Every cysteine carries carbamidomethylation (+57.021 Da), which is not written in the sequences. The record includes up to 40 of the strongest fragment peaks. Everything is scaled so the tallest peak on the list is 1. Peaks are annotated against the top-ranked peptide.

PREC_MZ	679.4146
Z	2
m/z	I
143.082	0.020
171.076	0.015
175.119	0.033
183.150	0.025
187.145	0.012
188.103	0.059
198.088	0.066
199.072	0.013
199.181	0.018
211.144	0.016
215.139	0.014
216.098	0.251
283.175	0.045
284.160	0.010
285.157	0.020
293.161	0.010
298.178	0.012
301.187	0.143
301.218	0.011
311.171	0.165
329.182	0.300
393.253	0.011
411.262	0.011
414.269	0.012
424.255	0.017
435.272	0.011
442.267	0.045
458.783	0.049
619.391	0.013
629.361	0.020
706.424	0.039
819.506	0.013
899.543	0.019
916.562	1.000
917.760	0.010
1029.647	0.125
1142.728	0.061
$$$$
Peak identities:
175.119: y(1)
183.150: internal IP-28
187.145: internal TL-28
188.103: a(2)
198.088: b(2)-18
199.072: b(2)-17
211.144: internal IP
215.139: internal TL
216.098: b(2)
298.178: internal PLS
301.187: a(3)
311.171: b(3)-18
329.182: b(3)
411.262: internal IPLS
414.269: a(4)
424.255: b(4)-18
435.272: y(3)
442.267: b(4)
458.783: y(8)(2+)
619.391: y(5)
706.424: y(6)
819.506: y(7)
899.543: y(8)-17
916.562: y(8)
1029.647: y(9)
1142.728: y(10)
Candidate peptides: {"NTLIPLSIAFIR": "almost certain"}
Elemental formula: C64H108N16O16 | Error: +1.3 ppm | Explained intensity: 93% | Cleavages seen: 8 of 11 | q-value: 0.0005 | Protein match: DUF192 domain-containing protein (C7S16_2668, A0AAW9D2W7) | Protein's organism: Burkholderia thailandensis | Neutral mass: 1356.815 Da

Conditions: The study covers Homo sapiens and Burkholderia thailandensis. The sample: extract: total lysate (input); fraction: gel band 9. The proteins had been digested by trypsin. Data acquired on Q Exactive.